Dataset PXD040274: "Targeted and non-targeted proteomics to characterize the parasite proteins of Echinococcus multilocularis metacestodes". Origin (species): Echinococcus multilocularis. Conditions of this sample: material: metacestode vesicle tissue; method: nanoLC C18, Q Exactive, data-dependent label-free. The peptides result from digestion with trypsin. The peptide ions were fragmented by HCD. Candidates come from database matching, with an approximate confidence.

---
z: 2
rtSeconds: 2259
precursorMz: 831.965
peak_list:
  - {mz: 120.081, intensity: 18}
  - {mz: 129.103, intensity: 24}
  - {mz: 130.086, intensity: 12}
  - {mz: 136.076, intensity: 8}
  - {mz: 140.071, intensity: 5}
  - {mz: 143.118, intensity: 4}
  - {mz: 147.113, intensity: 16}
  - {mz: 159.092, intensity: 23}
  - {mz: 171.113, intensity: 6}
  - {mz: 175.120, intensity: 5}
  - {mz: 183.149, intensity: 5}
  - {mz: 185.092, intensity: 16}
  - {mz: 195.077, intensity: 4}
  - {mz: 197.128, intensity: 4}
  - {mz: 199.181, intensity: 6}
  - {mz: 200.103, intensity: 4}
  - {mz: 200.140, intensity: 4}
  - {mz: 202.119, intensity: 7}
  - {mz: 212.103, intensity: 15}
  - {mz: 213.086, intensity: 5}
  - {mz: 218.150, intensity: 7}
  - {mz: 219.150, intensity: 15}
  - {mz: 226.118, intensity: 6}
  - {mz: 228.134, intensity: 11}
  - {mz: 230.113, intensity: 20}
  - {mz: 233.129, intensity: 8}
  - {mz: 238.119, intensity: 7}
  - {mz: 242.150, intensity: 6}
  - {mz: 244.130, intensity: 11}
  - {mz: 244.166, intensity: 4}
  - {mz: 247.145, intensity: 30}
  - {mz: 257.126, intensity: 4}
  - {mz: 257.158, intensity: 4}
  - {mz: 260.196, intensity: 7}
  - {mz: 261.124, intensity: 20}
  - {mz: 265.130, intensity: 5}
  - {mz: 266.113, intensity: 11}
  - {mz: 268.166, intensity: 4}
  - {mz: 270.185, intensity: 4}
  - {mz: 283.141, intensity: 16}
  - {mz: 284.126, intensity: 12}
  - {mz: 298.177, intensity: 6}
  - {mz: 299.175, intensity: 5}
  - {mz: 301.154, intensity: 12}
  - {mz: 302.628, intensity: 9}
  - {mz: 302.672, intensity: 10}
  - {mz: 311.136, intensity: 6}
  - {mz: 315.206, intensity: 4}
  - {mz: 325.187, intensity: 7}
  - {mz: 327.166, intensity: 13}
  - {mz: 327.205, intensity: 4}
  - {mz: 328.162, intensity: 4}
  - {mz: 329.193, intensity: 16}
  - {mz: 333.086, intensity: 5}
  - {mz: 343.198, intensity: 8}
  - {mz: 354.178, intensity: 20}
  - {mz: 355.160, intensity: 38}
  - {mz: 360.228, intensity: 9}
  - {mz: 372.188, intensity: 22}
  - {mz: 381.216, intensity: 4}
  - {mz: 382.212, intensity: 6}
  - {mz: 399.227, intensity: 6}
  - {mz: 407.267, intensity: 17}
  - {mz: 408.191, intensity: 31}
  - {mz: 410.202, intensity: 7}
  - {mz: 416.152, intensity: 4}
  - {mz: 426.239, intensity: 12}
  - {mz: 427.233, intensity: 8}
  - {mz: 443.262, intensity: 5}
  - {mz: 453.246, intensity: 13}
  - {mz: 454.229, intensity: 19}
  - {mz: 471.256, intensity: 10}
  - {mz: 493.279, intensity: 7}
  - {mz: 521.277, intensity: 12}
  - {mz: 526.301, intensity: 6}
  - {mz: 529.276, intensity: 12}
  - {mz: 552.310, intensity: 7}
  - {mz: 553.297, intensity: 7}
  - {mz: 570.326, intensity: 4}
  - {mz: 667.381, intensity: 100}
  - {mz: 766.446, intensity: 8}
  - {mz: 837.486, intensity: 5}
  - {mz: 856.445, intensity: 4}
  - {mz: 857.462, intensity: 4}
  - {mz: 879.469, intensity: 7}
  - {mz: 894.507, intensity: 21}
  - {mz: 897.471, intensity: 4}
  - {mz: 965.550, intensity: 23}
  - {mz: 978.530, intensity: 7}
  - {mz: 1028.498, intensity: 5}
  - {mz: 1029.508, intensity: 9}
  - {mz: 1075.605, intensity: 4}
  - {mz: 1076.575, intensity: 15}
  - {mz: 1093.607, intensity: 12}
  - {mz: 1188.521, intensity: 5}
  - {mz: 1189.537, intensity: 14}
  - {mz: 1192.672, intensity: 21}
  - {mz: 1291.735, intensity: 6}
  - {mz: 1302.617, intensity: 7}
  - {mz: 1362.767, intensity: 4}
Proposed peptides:
* QTAAVVQAGAVPYFLK - 0.99
Formula: C78H123N19O21
Explained intensity: 67%
Bonds covered: 14 of 15
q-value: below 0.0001
Neutral mass: 1661.915 Da
Peak assignments: {"Imm-F": 120.081, "y1-H2O": 129.103, "y1-NH3": 130.086, "Imm-Y": 136.076, "int. AV-CO": 143.118, "y1": 147.113, "int. AV": 171.113, "int. VP": 197.128, "int. QA": 200.103, "int. VQ-CO": 200.140, "a2": 202.119, "b2-H2O": 212.103, "b2-NH3": 213.086, "int. TAA-H2O": 226.118, "int. VQ": 228.134, "b2": 230.113, "int. PY-CO": 233.129, "int. AAV": 242.150, "int. TAA": 244.130, "int. QAG": 257.126, "y2": 260.196, "int. PY": 261.124, "int. AVP": 268.166, "b3-H2O": 283.141, "b3-NH3": 284.126, "b3": 301.154, "int. GAVP": 325.187, "int. QAGA": 328.162, "int. TAAV": 343.198, "b4-H2O": 354.178, "b4-NH3": 355.160, "b4": 372.188, "y3": 407.267, "int. PYF": 408.191, "a5": 443.262, "b5-H2O": 453.246, "b5-NH3": 454.229, "b5": 471.256, "int. PYFL": 521.277, "b6-H2O": 552.310, "b6-NH3": 553.297, "b6": 570.326, "y5": 667.381, "y6": 766.446, "y7": 837.486, "b10-H2O": 879.469, "y8": 894.507, "b10": 897.471, "y9": 965.550, "b11-H2O": 978.530, "b12-H2O": 1075.605, "b12-NH3": 1076.575, "b12": 1093.607, "y11": 1192.672, "y12": 1291.735, "y13": 1362.767}